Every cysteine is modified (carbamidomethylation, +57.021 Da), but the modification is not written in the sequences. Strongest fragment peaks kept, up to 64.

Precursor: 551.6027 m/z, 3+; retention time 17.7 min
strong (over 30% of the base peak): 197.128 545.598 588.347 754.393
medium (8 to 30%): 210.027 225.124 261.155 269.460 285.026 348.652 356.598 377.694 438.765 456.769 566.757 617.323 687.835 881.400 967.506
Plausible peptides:
* QLEGEENVHNIENK, probability 90%
PTMs: none
Chemical formula: C68H109N21O27
Precursor mass error: +3.7 ppm
Share of listed intensity explained: 45%
Cleavages seen: 4 of 13
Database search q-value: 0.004
Matched peaks:
* 545.60 = parent-H2O(3+)
* 754.39 = y6
* 261.16 = y2
* 967.51 = y8
* 566.76 = b10-H2O(2+)
* 617.32 = y5
* 881.40 = b8-H2O
* 225.12 = b2-NH3
* 377.69 = y6(2+)

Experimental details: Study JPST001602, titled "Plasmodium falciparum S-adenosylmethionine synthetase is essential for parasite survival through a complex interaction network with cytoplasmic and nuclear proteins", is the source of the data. The sample: organism: Plasmodium falciparum; strain: NF54; extract: streptavidin pull-down of biotinylated proteins; method: nanoLC-MS/MS Orbitrap Exploris 480 DDA positive mode. For digestion, trypsin was used. The spectra were recorded with HCD fragmentation.